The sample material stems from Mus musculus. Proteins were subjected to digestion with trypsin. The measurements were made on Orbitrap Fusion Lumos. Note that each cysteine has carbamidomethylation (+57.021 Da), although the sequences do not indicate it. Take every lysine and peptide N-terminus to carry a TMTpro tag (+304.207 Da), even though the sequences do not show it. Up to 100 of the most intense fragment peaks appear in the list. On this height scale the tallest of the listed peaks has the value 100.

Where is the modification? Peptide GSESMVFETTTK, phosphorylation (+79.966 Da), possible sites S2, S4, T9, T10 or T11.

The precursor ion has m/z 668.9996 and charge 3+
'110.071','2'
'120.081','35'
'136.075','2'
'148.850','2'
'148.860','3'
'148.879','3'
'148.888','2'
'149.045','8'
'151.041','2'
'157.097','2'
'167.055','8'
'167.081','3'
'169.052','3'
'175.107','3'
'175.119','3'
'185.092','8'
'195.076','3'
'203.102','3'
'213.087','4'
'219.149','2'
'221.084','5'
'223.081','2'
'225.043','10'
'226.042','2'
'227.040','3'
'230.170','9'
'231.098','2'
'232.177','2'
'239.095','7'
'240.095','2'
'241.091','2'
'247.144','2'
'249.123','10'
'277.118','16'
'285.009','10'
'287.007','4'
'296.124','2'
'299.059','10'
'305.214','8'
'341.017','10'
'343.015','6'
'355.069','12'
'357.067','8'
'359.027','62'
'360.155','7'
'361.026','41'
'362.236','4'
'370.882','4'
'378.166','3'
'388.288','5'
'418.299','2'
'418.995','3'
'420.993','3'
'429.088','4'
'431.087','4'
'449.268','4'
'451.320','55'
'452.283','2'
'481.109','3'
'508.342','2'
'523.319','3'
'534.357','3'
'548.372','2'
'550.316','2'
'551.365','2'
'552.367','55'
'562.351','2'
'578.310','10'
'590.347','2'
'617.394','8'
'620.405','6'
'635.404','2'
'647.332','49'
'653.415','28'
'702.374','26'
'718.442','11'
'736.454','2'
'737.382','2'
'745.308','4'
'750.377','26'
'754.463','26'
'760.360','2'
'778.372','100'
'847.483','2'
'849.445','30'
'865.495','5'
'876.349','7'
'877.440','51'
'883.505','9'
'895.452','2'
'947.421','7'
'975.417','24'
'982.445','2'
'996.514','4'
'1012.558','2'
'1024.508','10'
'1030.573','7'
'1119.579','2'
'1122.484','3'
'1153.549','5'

The modification is placed on S4, which gives GSES(ph)MVFETTTK. b(2) at 449.268 and b(3) at 578.310 will fit S4 but will not fit S2. Localization to S4 is in line with y(4) at 754.463, y(5) at 883.505 and b(6) at 975.417; localization to T9 is not. There is a fit between y(3) at 653.415, y(4) at 754.463 and b(6) at 975.417 and S4, and none between y(3) at 653.415, y(4) at 754.463 and b(6) at 975.417 and T10.

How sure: very high, 99%
Matched peaks: b(5)-H3PO4 778.372, y(1) 451.320, y(2) 552.367, b(6)-H3PO4 877.440, b(4)-H3PO4 647.332, immonium F 120.081, y(3) 653.415, y(4) 754.463, b(6) 975.417, int. FE 277.118, b(3) 578.310, int. FE-CO 249.123, b(7)-H3PO4 1024.508, y(5) 883.505, int. TT-H2O 185.092, whole tag 305.214, a(6) 947.421, b(5) 876.349, int. FET-H2O 360.155, y(6) 1030.573, b(8)-H3PO4 1153.549, y(5)-H2O 865.495, int. ET-H2O 213.087, b(2) 449.268, b(1) 362.236, b(4) 745.308, int. FET 378.166, int. TT-CO 175.107, b(7) 1122.484, int. TT 203.102, y(2)-H2O 534.357, a(3) 550.316, int. VF-CO 219.149, y(4)-H2O 736.454, y(3)-H2O 635.404, int. VF 247.144, int. ET 231.098, y(6)-H2O 1012.558